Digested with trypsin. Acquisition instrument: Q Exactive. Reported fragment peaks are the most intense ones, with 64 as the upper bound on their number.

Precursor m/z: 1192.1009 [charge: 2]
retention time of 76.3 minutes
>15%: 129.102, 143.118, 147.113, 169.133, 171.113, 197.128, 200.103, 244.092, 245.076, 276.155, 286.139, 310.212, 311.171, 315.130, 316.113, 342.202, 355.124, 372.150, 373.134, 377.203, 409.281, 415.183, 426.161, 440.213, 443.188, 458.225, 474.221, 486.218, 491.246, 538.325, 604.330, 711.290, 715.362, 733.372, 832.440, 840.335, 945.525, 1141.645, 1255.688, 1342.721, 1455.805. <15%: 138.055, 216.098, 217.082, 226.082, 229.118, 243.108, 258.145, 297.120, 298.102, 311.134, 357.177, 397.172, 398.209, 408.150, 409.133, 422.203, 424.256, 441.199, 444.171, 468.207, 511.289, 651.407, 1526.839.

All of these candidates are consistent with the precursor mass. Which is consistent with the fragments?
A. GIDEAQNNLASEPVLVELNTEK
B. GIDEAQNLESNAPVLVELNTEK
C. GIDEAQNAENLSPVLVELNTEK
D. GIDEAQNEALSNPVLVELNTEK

D
In terms of matched b and y ions, the counts are 13 for A, 13 for B, 14 for C and 17 for D.

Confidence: very high
Fragment ions: {"y6": 733.372, "internal-DE": 245.076, "y10": 1141.645, "y5": 604.330, "y4": 491.246, "internal-DEA": 316.113, "y7": 832.440, "y8": 945.525, "b3": 286.139, "y3": 377.203, "internal-PVL": 310.212, "y12": 1342.721, "a2": 143.118, "internal-NEA": 315.130, "internal-PV": 197.128, "internal-NE": 244.092, "internal-PVLVE": 538.325, "internal-PV-CO": 169.133, "b2": 171.113, "y6-H2O": 715.362, "b5": 486.218, "internal-EAQN": 443.188, "internal-NPV": 311.171, "a5": 458.225, "internal-PVLV": 409.281, "y1": 147.113, "internal-AQ": 200.103, "internal-QNE": 372.150, "y4-NH3": 474.221, "y11": 1255.688, "b4": 415.183, "y13": 1455.805, "b8-NH3": 840.335, "b7-NH3": 711.290, "y1-H2O": 129.102, "y2": 276.155, "internal-LVE": 342.202, "a3": 258.145, "y14": 1526.839, "internal-NE-H2O": 226.082, "internal-ID": 229.118, "internal-NT": 216.098, "b5-H2O": 468.207, "b4-H2O": 397.172, "internal-DEA-H2O": 298.102, "internal-NPVL": 424.256, "internal-PVLVEL": 651.407, "internal-ELN": 357.177, "internal-DEAQ": 444.171, "internal-QN": 243.108, "internal-DE-CO": 217.082, "internal-NEA-H2O": 297.120}